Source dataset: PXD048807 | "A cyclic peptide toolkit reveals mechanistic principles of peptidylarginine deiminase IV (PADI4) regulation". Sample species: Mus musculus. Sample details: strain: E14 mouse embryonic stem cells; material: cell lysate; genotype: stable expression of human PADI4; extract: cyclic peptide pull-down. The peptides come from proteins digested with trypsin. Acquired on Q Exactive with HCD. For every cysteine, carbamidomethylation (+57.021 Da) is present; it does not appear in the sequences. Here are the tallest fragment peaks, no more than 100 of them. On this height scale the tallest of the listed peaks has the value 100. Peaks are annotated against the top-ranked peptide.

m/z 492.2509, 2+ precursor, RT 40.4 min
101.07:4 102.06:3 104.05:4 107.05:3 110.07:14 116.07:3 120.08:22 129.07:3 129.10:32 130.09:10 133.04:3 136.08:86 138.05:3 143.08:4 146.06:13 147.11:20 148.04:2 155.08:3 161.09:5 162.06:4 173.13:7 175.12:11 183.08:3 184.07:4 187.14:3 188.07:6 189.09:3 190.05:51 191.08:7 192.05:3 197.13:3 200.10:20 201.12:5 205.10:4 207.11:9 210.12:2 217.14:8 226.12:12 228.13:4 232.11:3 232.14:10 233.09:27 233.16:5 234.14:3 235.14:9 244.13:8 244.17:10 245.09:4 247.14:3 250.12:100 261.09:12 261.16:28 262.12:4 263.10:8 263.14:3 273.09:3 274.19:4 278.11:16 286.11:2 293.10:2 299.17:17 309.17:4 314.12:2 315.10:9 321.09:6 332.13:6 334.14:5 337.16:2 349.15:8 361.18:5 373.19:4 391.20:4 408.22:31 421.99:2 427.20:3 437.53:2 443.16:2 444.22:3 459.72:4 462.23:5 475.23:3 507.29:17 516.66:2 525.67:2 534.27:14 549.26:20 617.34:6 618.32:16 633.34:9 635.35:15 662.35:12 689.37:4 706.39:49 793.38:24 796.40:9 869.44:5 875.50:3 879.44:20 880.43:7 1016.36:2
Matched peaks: 147.11: y1 | 261.16: y2 | 408.22: y3 | 507.29: y4 | 635.35: y5 | 706.39: y6 | 869.44: y7 | 278.11: b2 | 349.15: b3 | 129.10: y1-H2O | 130.09: y1-NH3 | 244.13: y2-NH3 | 391.20: y3-NH3 | 618.32: y5-NH3 | 689.37: y6-NH3 | 261.09: b2-NH3 | 332.13: b3-NH3 | 250.12: a2 | 200.10: AQ internal | 228.13: QV internal | 247.14: VF internal | 262.12: FN internal | 299.17: AQV internal | 361.18: VFN internal | 101.07: imm. Q | 120.08: imm. F | 136.08: imm. Y
Putative peptide: NYAQVFNK, confident
PTMs: none | Chemical formula: C45H66N12O13 | Precursor error: +0.0 ppm | Bond coverage: 7 of 7 | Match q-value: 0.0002 | Species: Mus musculus | Precursor neutral mass: 982.487 Da | Order taken from the database: none